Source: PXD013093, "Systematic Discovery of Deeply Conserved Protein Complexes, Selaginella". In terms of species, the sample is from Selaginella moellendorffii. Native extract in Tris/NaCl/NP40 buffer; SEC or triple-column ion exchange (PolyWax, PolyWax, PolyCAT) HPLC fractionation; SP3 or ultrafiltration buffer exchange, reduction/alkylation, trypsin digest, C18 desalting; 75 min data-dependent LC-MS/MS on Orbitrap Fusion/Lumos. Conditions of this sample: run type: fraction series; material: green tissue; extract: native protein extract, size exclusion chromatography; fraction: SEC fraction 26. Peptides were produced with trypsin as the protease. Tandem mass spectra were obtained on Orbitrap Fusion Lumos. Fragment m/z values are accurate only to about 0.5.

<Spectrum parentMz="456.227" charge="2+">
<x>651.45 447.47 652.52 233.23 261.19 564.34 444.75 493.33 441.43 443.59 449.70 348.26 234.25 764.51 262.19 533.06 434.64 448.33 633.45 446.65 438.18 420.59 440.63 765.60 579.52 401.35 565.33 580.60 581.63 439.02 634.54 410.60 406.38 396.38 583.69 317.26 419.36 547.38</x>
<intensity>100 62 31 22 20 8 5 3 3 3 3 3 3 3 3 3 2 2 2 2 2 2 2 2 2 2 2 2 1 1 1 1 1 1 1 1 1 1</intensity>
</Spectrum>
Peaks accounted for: 651.45 -> y7, 447.47 -> precursor-H2O++, 652.52 -> y7 iso1, 233.23 -> a2, 261.19 -> b2, 564.34 -> y6, 493.33 -> y5, 348.26 -> b3, 764.51 -> y8, 262.19 -> y2, 765.60 -> y8 iso1, 419.36 -> b4
Best hit: FLSASSGDK (high, 99%)
Modified residues: none
Chemical formula: C39H62N10O15
Monoisotopic mass: 910.4396 Da
Bonds covered: 5 of 8
Species: Selaginella moellendorffii
Order taken from the database: S5-G7, D8-K9